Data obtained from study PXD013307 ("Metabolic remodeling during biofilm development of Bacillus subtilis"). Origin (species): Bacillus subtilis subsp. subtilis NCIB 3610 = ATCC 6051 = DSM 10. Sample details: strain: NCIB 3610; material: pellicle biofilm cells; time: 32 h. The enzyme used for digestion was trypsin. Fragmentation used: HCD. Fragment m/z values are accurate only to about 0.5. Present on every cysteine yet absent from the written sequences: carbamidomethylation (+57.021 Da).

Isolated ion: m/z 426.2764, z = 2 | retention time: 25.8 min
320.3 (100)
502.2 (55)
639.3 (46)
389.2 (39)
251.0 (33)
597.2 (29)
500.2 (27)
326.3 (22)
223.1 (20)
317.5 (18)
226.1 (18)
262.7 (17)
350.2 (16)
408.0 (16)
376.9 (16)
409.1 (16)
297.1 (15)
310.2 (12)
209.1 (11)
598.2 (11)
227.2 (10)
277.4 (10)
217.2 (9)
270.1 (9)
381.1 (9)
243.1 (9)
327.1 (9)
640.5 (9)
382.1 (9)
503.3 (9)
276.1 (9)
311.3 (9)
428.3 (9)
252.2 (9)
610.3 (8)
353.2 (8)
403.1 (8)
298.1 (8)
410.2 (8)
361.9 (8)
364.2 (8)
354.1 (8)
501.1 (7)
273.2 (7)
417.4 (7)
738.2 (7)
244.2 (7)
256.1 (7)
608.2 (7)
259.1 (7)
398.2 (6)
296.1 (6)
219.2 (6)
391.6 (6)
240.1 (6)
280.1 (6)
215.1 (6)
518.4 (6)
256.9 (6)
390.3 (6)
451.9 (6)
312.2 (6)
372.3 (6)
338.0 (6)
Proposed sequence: VIHIITR (secure, 98%)
Formula: C39H70N12O9
Monoisotopic mass: 850.5389 Da
Precursor mass error: -0.7 ppm
Intensity explained: 37%
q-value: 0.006
Organism: Bacillus subtilis
Stretches of unproven order: T6-R7
Fragment ions:
320.3 (100) = y(5)++
502.2 (55) = y(4)
639.3 (46) = y(5)
389.2 (39) = y(3)
251.0 (33) = unassigned
597.2 (29) = unassigned
500.2 (27) = unassigned
326.3 (22) = unassigned
223.1 (20) = unassigned
317.5 (18) = unassigned
226.1 (18) = unassigned
262.7 (17) = unassigned
350.2 (16) = b(3)
408.0 (16) = unassigned
376.9 (16) = y(6)++
409.1 (16) = unassigned
297.1 (15) = unassigned
310.2 (12) = unassigned
209.1 (11) = unassigned
598.2 (11) = unassigned
227.2 (10) = unassigned
277.4 (10) = unassigned
217.2 (9) = unassigned
270.1 (9) = unassigned
381.1 (9) = unassigned
243.1 (9) = unassigned
327.1 (9) = unassigned
640.5 (9) = y(5) iso1
382.1 (9) = unassigned
503.3 (9) = y(4) iso1
276.1 (9) = y(2)
311.3 (9) = unassigned
428.3 (9) = unassigned
252.2 (9) = unassigned
610.3 (8) = unassigned
353.2 (8) = unassigned
403.1 (8) = unassigned
298.1 (8) = unassigned
410.2 (8) = unassigned
361.9 (8) = unassigned
364.2 (8) = unassigned
354.1 (8) = unassigned
501.1 (7) = unassigned
273.2 (7) = unassigned
417.4 (7) = unassigned
738.2 (7) = unassigned
244.2 (7) = unassigned
256.1 (7) = unassigned
608.2 (7) = unassigned
259.1 (7) = y(2)-NH3
398.2 (6) = unassigned
296.1 (6) = unassigned
219.2 (6) = unassigned
391.6 (6) = unassigned
240.1 (6) = unassigned
280.1 (6) = unassigned
215.1 (6) = unassigned
518.4 (6) = unassigned
256.9 (6) = unassigned
390.3 (6) = y(3) iso1
451.9 (6) = unassigned
312.2 (6) = unassigned
372.3 (6) = y(3)-NH3
338.0 (6) = unassigned